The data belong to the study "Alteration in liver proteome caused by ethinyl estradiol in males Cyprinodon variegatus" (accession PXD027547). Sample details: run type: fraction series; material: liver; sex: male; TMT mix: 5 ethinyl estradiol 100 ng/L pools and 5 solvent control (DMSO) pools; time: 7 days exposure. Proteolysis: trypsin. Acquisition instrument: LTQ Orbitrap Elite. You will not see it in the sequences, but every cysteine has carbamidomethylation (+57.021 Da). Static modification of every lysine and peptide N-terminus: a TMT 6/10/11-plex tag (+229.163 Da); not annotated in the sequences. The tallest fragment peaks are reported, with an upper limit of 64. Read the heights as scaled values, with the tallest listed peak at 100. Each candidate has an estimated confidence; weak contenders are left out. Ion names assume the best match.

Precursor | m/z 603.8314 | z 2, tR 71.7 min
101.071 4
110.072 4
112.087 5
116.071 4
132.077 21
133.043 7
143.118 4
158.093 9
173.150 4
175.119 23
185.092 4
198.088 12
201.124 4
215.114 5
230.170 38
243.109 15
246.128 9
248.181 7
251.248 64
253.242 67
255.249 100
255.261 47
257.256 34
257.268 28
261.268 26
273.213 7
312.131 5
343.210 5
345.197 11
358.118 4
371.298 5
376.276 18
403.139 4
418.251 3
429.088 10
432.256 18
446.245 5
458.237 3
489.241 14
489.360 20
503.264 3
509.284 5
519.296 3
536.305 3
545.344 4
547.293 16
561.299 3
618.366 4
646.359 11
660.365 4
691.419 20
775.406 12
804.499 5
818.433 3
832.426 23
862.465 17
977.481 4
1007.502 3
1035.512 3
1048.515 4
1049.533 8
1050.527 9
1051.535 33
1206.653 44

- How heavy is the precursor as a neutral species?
  Multiplying (m/z − 1.00728) by 2 gives a neutral mass of 1205.648 Da.

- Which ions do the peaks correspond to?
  {"175.12": "y(1) +R", "432.26": "y(4) +GLS", "561.30": "y(5) +E", "660.37": "y(6) +V", "862.47": "y(8) +TT", "345.20": "b(1) +D", "446.25": "b(2) +T", "547.29": "b(3) +T", "646.36": "b(4) +V", "775.41": "b(5) +E", "832.43": "b(6) +G", "158.09": "y(1)-17", "418.25": "a(2)", "519.30": "a(3)", "618.37": "a(4)", "1206.65": "precursor", "112.09": "Imm-R-17", "230.17": "whole tag"}

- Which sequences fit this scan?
  DTTVEGLSR 0.99

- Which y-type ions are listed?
  y1, y4, y5, y6 and y8.

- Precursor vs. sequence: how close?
  The theoretical value, m/z 603.8300, yields a relative error of +2.3 ppm.

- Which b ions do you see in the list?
  b1, b2, b3, b4, b5 and b6.

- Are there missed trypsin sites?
  No site was missed.